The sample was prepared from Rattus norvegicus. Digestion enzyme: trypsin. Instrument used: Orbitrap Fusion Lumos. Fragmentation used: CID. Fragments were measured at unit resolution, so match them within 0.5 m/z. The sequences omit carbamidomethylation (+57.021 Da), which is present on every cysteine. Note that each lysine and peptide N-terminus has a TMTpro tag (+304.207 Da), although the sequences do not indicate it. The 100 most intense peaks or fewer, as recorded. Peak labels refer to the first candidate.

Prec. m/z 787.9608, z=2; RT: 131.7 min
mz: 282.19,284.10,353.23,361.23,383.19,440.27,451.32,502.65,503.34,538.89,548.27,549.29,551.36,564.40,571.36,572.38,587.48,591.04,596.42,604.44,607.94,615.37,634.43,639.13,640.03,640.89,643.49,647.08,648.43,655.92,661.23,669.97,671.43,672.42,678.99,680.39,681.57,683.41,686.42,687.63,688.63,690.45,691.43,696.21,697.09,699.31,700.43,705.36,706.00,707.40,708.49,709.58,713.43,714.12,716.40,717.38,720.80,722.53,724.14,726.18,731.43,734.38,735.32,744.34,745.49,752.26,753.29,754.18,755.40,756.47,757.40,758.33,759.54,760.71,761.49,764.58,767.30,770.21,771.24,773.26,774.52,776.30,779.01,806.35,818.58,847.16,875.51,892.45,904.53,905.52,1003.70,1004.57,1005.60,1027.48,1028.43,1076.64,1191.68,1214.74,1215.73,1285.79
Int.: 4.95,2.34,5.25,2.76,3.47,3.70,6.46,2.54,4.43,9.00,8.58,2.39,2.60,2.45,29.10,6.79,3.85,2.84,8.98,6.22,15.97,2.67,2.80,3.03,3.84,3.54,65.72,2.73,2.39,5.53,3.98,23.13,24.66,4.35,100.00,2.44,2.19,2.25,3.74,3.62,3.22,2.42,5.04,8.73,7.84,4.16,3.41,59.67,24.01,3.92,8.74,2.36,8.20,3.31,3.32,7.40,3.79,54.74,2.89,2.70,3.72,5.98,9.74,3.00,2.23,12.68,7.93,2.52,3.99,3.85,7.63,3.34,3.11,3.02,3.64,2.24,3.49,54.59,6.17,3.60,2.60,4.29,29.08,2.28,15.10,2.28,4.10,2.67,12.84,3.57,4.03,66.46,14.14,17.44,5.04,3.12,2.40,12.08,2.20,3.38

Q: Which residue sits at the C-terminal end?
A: L/I, that is, leucine or isoleucine.

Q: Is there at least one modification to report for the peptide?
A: No modification to report.

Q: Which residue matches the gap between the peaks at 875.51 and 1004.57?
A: That is a gap of 129.06, so it matches glutamate (E) (residue mass 129.04).

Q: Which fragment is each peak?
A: y4 = 361.23 | y6 +PI = 571.36 | y8 +GE = 757.40 | y9 +F = 904.53 | b4 = 671.43 | b5 +F = 818.58 | b6 +G = 875.51 | b7 +E = 1004.57 | b9 +PI = 1214.74 | b10 +A = 1285.79 | a4 = 643.49 | prec-H2O++ = 779.01 | b4 13C = 672.42 | y8 13C = 758.33 | y9 13C = 905.52 | b7 13C = 1005.60 | b9 13C = 1215.73

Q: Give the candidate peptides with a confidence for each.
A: GPLVFGEPIAASL
Estimated probability: 98%
Alternative assignments: none close

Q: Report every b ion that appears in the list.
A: b4, b5, b6, b7, b9 and b10.

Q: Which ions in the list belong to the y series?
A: y4, y6, y8 and y9.

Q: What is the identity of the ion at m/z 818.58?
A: The identity of the m/z 818.58 peak is b5: the first 5 residues (GPLVF), charge 1+.

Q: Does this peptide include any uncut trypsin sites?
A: Missed cleavages: none.